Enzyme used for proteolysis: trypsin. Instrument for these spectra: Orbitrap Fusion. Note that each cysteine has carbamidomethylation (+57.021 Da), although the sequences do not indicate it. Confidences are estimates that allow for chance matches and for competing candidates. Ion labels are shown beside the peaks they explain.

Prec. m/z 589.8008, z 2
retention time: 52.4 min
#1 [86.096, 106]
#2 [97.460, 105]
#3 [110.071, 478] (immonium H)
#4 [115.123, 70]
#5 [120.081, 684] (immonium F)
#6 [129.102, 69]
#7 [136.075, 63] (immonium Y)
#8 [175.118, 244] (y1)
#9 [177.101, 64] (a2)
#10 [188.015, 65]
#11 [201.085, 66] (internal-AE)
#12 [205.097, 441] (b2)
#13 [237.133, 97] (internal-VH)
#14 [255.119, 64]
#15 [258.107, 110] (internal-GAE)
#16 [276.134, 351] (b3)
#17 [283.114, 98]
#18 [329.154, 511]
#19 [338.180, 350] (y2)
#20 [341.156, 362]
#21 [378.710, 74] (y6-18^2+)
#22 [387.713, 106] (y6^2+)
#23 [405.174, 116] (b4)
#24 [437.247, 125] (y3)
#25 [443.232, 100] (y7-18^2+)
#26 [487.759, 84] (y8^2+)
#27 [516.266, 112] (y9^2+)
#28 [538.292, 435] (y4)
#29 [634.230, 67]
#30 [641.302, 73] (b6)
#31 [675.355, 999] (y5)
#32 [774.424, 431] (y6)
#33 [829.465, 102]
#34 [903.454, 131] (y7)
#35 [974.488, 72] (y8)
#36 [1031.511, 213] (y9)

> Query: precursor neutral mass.
1177.587 Da, the result of (m/z minus 1.00728) times 2.

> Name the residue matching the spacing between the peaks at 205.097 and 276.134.
Gap 71.037: alanine (A), residue mass 71.037.

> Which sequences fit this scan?
FGAEVHTVYR
Confidence: 0.99
Runners-up: -

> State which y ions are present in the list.
y1, y2, y3, y4, y5, y6, y7, y8 and y9.

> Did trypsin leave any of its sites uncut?
None.

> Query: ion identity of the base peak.
The peak at m/z 675.355 is the ion y5, which here means the last 5 residues (HTVYR), charge 1+.